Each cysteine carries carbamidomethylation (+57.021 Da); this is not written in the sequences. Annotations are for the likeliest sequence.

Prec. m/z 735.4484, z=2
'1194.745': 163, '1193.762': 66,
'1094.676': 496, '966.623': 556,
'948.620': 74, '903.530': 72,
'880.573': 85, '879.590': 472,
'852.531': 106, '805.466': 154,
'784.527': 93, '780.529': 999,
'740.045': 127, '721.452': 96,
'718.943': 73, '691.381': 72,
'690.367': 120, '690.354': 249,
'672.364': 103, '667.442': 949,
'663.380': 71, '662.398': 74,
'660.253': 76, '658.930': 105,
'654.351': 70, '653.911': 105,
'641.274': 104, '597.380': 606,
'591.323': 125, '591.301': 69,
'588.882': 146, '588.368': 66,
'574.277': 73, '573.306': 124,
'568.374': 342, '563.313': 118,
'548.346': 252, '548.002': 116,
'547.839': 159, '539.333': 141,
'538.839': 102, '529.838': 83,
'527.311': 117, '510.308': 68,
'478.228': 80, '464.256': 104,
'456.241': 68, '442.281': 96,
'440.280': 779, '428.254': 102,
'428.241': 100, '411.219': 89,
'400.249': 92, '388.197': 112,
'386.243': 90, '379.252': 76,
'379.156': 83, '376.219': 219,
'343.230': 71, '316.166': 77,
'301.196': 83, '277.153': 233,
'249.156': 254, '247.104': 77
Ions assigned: 343.230: y3; 440.280: y4; 568.374: y5; 667.442: y6; 780.529: y7; 879.590: y8; 966.623: y9; 1094.676: y10; 547.839: y10^2; 1193.762: y11; 597.380: y11^2; 653.911: y12^2; 277.153: b2; 376.219: b3; 591.323: b5; 690.367: b6; 662.398: b12^2; 948.620: y9-H2O; 538.839: y10-H2O^2; 539.333: y10-NH3^2; 588.368: y11-H2O^2; 573.306: b5-H2O; 574.277: b5-NH3; 672.364: b6-H2O; 249.156: a2; 563.313: a5
Match: YLVQSVLVKPPVK - 0.99
Calculated mass: 1468.9017 Da
Precursor error: -13.3 ppm
Matched intensity: 66%
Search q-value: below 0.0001
Residues whose order the peaks leave open: P11-V12

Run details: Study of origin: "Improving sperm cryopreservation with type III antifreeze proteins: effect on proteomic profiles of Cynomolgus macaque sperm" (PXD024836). Digestion: trypsin. Instrument = timsTOF Pro.